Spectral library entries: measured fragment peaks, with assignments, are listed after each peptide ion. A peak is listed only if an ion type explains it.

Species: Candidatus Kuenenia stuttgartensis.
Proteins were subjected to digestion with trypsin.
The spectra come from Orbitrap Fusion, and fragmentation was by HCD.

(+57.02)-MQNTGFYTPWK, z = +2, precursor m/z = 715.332
120.0815[0.04] "Imm-F",
129.1030[0.04] "y1-H2O",
130.0869[0.04] "y1-NH3",
136.0765[0.08] "Imm-Y",
147.1136[0.08] "y1",
159.0925[0.03] "Imm-W",
161.0752[0.64] "a1",
198.0884[0.03] "NT-H2O internal",
216.0990[0.03] "NT internal",
243.1101[0.03] "QN internal",
256.1457[0.10] "PW-CO internal",
284.1408[0.22] "PW internal",
289.1344[0.06] "a2",
317.1293[0.30] "b2",
333.1938[0.13] "y2",
412.2364[0.06] "y3-H2O",
414.1466[0.03] "b3-NH3",
420.1899[0.03] "NTGF internal",
430.2468[1.00] "y3",
431.1728[0.13] "b3",
513.2845[0.03] "y4-H2O",
531.2952[0.25] "y4",
532.2217[0.04] "b4",
589.2427[0.04] "b5",
612.2993[0.05] "y10-H2O++",
676.3475[0.03] "y5-H2O",
694.3594[0.15] "y5",
708.3164[0.03] "a6",
736.3116[0.04] "b6",
841.4286[0.08] "y6",
898.4501[0.29] "y7",
999.4983[0.25] "y8",
1095.5323[0.08] "y9-H2O",
1096.5162[0.13] "y9-NH3",
1113.5414[0.62] "y9",
1223.5918[0.03] "y10-H2O",
1224.5742[0.20] "y10-NH3",
1241.6005[0.10] "y10"
Confidence: probable

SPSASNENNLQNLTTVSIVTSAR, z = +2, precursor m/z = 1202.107
175.1198[0.13] "y1",
185.0929[0.10] "b2",
325.1519[0.13] "b4-H2O",
333.1897[0.17] "y3",
343.1626[0.10] "b4",
430.1956[0.09] "b5",
434.2377[0.48] "y4",
533.3068[0.56] "y5",
646.3913[0.17] "y6",
655.2691[0.09] "b7-H2O",
673.2809[0.14] "b7",
733.4238[1.00] "y7",
832.4929[0.26] "y8",
884.3408[0.10] "b9-NH3",
933.5409[0.48] "y9",
997.4266[0.12] "b10-NH3",
1014.4534[0.09] "b10",
1034.5890[0.62] "y10",
1147.6721[0.29] "y11",
1193.6033[0.14] "precursor-NH3++",
1261.7167[0.51] "y12",
1389.7750[0.42] "y13",
1502.8611[0.18] "y14",
1616.9067[0.10] "y15",
1730.9562[0.14] "y16"
Confidence: secure